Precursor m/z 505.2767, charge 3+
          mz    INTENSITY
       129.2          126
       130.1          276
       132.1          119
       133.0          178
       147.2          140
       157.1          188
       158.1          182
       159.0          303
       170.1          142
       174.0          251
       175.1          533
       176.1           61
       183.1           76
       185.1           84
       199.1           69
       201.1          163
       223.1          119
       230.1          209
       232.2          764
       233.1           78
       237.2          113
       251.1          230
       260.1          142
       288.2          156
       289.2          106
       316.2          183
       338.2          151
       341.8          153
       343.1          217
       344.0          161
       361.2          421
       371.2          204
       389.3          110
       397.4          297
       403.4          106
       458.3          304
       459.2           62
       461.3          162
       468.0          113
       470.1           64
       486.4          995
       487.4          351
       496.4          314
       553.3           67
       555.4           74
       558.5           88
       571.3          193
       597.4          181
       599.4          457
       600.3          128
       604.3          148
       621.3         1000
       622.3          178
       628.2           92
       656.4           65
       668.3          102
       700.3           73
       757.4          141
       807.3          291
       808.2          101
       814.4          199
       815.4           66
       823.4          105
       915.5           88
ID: RISELTGC[Carbamidomethyl]TVHLK
Conf.: very high
Other candidates: none close
Elemental formula: C64H112N20O20S
Monoisotopic mass: 1512.8082 Da
Precursor mass error: +0.0 ppm
Share of listed intensity explained: 34%
Cleavages seen: 8 of 12
Organism: Mycolicibacterium smegmatis
Precursor neutral mass: 1512.808 Da
Order not fixed by the main ion series: R1-E4, G7-C8
Peak assignments:
mz,ion
147.2,y1
260.1,y2
397.4,y3
199.1,y3++
496.4,y4
597.4,y5
814.4,y7
915.5,y8
458.3,y8++
486.4,b4
599.4,b5
130.1,y1-NH3
341.8,b6-H2O++
129.2,a1 or y1-H2O
757.4,y6 or b7
487.4,b4 iso1
600.3,b5 iso1
815.4,y7 iso1

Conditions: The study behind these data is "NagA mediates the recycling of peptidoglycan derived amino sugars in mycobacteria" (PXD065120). Source organism: Mycolicibacterium smegmatis. Sample details: material: whole cells; medium: Middlebrook 7H9; time: mid-exponential phase (OD600 0.8); genotype: wild type. Proteins were subjected to digestion with trypsin. Instrument: Orbitrap Fusion. Fragment m/z values are accurate only to about 0.5.